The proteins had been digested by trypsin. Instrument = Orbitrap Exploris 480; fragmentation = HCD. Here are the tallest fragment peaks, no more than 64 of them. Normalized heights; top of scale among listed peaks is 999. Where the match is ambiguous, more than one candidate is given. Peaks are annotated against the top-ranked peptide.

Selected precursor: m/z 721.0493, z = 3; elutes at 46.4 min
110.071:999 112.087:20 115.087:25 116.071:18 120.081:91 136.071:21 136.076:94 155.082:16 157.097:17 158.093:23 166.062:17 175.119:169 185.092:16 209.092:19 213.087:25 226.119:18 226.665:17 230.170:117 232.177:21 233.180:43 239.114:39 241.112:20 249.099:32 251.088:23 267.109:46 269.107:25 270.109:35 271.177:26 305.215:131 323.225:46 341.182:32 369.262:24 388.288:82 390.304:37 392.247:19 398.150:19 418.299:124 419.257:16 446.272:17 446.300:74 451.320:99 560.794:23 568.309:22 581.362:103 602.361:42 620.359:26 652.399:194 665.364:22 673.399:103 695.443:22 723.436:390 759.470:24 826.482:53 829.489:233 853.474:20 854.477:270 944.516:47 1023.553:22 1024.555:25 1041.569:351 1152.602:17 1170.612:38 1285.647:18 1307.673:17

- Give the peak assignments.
  175.119 -> y1, 446.272 -> y4, 602.361 -> y6, 673.399 -> y7, 829.489 -> y9, 944.516 -> y10, 1041.569 -> y11, 1170.612 -> y12, 1307.673 -> y13, 418.299 -> b1, 581.362 -> b2, 652.399 -> b3, 723.436 -> b4, 854.477 -> b5, 560.794 -> b7^2, 158.093 -> y1-NH3, 271.177 -> y2-NH3, 1023.553 -> y11-H2O, 1152.602 -> y12-H2O, 390.304 -> a1, 695.443 -> a4, 826.482 -> a5, 157.097 -> internal GV, 185.092 -> internal PD-CO, 213.087 -> internal PD, 239.114 -> internal HE-CO, 241.112 -> internal MH-CO, 249.099 -> internal HE-H2O, 267.109 -> internal HE, 269.107 -> internal MH, 270.109 -> internal PDG, 398.150 -> internal MHE, 110.071 -> imm H, 112.087 -> imm R-NH3, 136.076 -> imm Y, 305.215 -> whole tag, 1024.555 -> y11-H2O iso1

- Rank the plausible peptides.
  (tmtpro)-LYAAMHEPDGVAGVSAIR
How sure: confident